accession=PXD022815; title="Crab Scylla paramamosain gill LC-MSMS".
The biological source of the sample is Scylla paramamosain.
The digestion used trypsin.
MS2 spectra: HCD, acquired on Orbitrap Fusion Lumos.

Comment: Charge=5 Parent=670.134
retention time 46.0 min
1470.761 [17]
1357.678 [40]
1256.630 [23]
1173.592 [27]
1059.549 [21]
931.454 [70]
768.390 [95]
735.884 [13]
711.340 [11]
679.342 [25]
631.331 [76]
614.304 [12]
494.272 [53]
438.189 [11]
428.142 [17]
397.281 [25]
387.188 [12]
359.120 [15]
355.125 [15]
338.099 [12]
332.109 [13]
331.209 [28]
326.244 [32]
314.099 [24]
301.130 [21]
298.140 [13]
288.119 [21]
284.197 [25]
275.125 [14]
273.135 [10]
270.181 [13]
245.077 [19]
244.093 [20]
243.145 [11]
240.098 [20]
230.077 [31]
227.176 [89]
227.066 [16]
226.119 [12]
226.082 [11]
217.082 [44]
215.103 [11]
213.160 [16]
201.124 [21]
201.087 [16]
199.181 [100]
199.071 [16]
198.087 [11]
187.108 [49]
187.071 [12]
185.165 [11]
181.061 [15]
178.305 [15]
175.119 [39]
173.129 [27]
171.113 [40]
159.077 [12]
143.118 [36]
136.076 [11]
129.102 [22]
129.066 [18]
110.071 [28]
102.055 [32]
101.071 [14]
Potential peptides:
1) LLVAVTDAEQDVNDESIITM[Oxidation]NKYHHYGVR, 0.90
Modified residues: oxidation on M20
Calculated monoisotopic mass: 3345.6300 Da
Explained intensity: 88%
Bond coverage: 12 of 28
Source protein: Cryptocyanin (O3P69_003807, A0AAW0UFM7)
Residues: 618-646
Organism: Scylla paramamosain
Neutral mass: 3345.634 Da
Peak annotations: y1 at 175.119; y3 at 331.209; y4 at 494.272; y5 at 631.331; y6 at 768.390; y7 at 931.454; y8 at 1059.549; y9 at 1173.592; y11^2 at 711.340; b2 at 227.176; b3 at 326.244; b4 at 397.281; y5-NH3 at 614.304; y10-CH4SO at 1256.630; y11-CH4SO at 1357.678; y11-CH4SO^2 at 679.342; y12-CH4SO at 1470.761; a2 at 199.181; int. VA-CO at 143.118; int. DA-CO at 159.077; int. VA at 171.113; int. VT-CO at 173.129; int. LV-CO at 185.165; int. DA at 187.071; int. DV-CO at 187.108; int. TD-H2O at 199.071; int. AE at 201.087; int. VT at 201.124; int. LV at 213.160; int. DV at 215.103; int. TD at 217.082; int. DE-H2O at 227.066; int. ND at 230.077; int. NK at 243.145; int. QD at 244.093; int. DE at 245.077; int. VAV at 270.181; int. YH-CO at 273.135; int. HH at 275.125; int. LVA at 284.197; int. TDA at 288.119; int. YH at 301.130; int. DES-H2O at 314.099; int. DES at 332.109; int. NDE at 359.120; int. AVTD at 387.188; int. YHH at 438.189; immonium Q at 101.071; immonium E at 102.055; immonium H at 110.071; immonium Y at 136.076